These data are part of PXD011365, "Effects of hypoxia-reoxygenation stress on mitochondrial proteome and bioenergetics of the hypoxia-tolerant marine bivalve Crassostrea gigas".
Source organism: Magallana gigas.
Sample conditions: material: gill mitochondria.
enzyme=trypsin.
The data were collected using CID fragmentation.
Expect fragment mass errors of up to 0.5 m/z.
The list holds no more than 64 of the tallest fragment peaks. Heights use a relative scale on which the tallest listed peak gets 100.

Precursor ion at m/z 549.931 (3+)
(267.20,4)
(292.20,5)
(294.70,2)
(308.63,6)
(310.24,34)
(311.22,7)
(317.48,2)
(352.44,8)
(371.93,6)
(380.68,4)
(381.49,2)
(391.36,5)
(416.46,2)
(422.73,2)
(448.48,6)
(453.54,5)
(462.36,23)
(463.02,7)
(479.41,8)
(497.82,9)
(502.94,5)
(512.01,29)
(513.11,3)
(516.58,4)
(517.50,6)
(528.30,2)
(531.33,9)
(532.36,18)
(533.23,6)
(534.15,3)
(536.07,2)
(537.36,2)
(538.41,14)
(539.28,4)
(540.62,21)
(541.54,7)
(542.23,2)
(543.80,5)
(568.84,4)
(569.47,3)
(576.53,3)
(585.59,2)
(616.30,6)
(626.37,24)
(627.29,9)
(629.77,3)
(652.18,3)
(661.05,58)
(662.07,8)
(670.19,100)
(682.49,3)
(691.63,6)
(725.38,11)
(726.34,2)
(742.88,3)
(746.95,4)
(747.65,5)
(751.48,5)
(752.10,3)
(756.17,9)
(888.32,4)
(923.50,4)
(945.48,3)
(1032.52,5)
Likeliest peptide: HELVHSGYVGGSDYK (99%)
Modifications: none | Calculated monoisotopic mass: 1646.7689 Da | Explained intensity: 67% | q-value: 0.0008 | Observed mass: 1646.771 Da | Order not shown by the fragments: L3-V4, S12-D13
Fragment ions:
267.20  b2
310.24  y2
352.44  b6++ or a3
462.36  b8++
479.41  b4
512.01  b9++
531.33  b10-H2O++
540.62  b10++
568.84  b11++
616.30  b5
626.37  y6
627.29  y6 isotope
661.05  b13-H2O++
670.19  b13++
691.63  y13++
725.38  y7
726.34  y7 isotope
751.48  b14++
756.17  y14++
888.32  y8
923.50  b8
945.48  y9
1032.52  y10